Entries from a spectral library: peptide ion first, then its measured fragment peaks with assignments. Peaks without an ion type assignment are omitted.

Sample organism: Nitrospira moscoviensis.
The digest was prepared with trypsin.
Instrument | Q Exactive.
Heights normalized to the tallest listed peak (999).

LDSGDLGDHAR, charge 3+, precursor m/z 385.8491
86.097 999 "immonium L/I"
88.039 39 "immonium D"
110.071 33 "immonium H"
175.118 149 "y1"
192.110 26 "y3^2+"
201.123 165 "a2"
229.115 86 "b2"
242.076 60 "int. DSG-H2O"
246.155 69 "y2"
260.087 186 "int. DSG"
278.134 57 "y5^2+"
334.676 106 "y6^2+"
375.112 50 "int. DSGD"
383.213 225 "y3"
420.699 47 "y8^2+"
498.237 28 "y4"
537.250 22 "y5-H2O"
538.232 28 "y5-NH3"
555.261 271 "y5"
668.345 118 "y6"
783.374 40 "y7"
840.382 49 "y8"
Confidence: very high, 99%

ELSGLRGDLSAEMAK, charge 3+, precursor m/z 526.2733
112.087 55 "immonium R-NH3"
129.103 951 "y1-H2O"
130.087 446 "y1-NH3"
147.113 669 "y1"
200.140 240 "y2-H2O"
201.124 272 "y2-NH3"
215.140 999 "a2"
218.150 585 "y2"
225.124 294 "b2-H2O"
243.134 107 "b2"
288.119 174 "int. SAE"
312.157 122 "b3-H2O"
329.158 105 "int. RGD"
332.127 79 "int. AEM"
349.190 367 "y3"
369.179 69 "b4-H2O"
460.220 127 "y4-H2O"
478.235 216 "y4"
539.274 96 "y10^2+"
549.270 216 "y5"
624.325 141 "y12^2+"
636.303 330 "y6"
667.841 383 "y13^2+"
810.411 501 "b8-H2O"
921.427 69 "y9"
923.496 71 "b9-H2O"
Confidence: very high, 99%

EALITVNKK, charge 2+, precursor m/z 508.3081
72.081 46 "immonium V"
84.045 35 "immonium E-H2O"
84.081 299 "immonium K-NH3"
86.097 999 "immonium L/I"
87.056 48 "immonium N"
101.107 32 "immonium K"
102.055 93 "a1"
129.102 710 "y1-H2O"
130.086 64 "y1-NH3"
147.112 102 "y1"
173.091 162 "a2"
183.075 105 "b2-H2O"
201.086 233 "b2"
275.206 77 "y2"
296.159 44 "b3-H2O"
314.168 71 "b3"
351.728 43 "y6^2+"
389.248 69 "y3"
488.316 46 "y4"
589.367 260 "y5"
702.441 105 "y6"
Confidence: very high, 99%

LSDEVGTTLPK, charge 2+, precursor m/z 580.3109
84.045 26 "immonium E-H2O"
84.081 166 "immonium K-NH3"
86.097 999 "immonium L/I"
88.040 11 "immonium D"
101.107 25 "immonium K"
102.055 31 "immonium E"
129.102 121 "y1-H2O"
130.086 30 "y1-NH3"
147.112 88 "y1"
173.128 205 "a2"
175.071 10 "int. SD-CO"
183.112 40 "b2-H2O"
197.127 16 "int. TL-H2O"
201.122 122 "b2"
203.065 51 "int. SD"
215.138 24 "int. TL"
217.081 26 "int. DE-CO"
226.154 54 "y2-H2O"
229.119 11 "int. EV"
240.133 20 "int. VGT-H2O"
242.112 42 "int. GTT-H2O"
244.164 326 "y2"
245.075 78 "int. DE"
258.143 71 "int. VGT"
260.123 30 "int. GTT"
298.139 49 "b3-H2O"
316.149 59 "b3"
332.107 61 "int. SDE"
344.144 22 "int. DEV"
357.247 44 "y3"
417.197 13 "a4"
427.181 12 "b4-H2O"
431.178 24 "int. SDEV"
445.191 26 "b4"
458.293 16 "y4"
616.365 148 "y6"
715.431 50 "y7"
826.457 20 "y8-H2O"
844.462 44 "y8"
959.497 60 "y9"
1046.524 63 "y10"
Confidence: very high, 99%